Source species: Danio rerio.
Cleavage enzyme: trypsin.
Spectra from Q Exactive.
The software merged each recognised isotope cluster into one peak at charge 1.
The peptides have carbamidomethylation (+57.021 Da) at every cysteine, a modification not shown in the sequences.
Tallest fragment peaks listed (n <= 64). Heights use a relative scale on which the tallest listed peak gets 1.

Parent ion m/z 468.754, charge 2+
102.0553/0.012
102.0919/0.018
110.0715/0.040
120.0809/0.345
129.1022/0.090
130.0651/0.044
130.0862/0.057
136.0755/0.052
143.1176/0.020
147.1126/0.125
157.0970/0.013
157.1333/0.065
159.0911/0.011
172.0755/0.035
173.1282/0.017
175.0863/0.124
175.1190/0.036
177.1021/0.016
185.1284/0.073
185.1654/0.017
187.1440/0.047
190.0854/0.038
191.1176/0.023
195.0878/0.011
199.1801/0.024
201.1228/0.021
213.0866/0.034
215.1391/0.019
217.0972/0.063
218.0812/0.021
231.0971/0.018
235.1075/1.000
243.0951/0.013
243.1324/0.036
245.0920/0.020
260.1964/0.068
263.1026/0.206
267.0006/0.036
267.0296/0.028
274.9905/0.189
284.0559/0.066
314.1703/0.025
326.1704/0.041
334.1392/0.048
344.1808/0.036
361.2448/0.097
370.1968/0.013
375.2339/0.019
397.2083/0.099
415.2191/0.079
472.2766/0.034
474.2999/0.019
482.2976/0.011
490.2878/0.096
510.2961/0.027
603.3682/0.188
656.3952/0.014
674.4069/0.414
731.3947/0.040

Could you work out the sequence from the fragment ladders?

The precursor at m/z 468.754, charge 2+, has a neutral mass of 935.493 Da.

The y series is read from the C-terminus and starts from water plus a proton (19.018):
y1 147.1126: +128.0948 = K
y2 260.1964: +113.0838 = L/I
y3 361.2448: +101.0484 = T
y4 490.2878: +129.0430 = E
y5 603.3682: +113.0804 = L/I
y6 674.4069: +71.0387 = A
Subtracting the last y ion from MH+: 262.09 = a gap, perhaps D + F, or M + M

b series read N-terminus first; origin at a proton (1.007):
b2 263.1026: +262.0953 = a gap, perhaps D + F, or M + M
b3 334.1392: +71.0366 = A

That gives [262.0953 Da]ALETLK; these steps do not settle the rest. Leu and Ile weigh the same, so both are written L.

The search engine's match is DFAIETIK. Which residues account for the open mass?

262.0953 = DF (calculated 262.095)
Whole peptide: calculated 935.496 Da, measured 935.493.

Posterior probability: 0.99
Peak labels:
m/z 235.1075: a2
m/z 674.4069: y6
m/z 120.0809: imm F
m/z 263.1026: b2
m/z 603.3682: y5
m/z 147.1126: y1
m/z 361.2448: y3
m/z 490.2878: y4
m/z 129.1022: y1-H2O
m/z 415.2191: AIET internal
m/z 185.1284: AI internal
m/z 260.1964: y2
m/z 157.1333: AI-CO internal
m/z 130.0862: y1-NH3
m/z 334.1392: b3
m/z 187.1440: TI-CO internal
m/z 326.1704: IET-H2O internal
m/z 344.1808: IET internal
m/z 243.1324: IE internal
m/z 213.0866: ET-H2O internal
m/z 472.2766: y4-H2O
m/z 314.1703: AIE internal
m/z 245.0920: b2-H2O
m/z 215.1391: TI internal
m/z 231.0971: ET internal
m/z 656.3952: y6-H2O
m/z 102.0553: imm E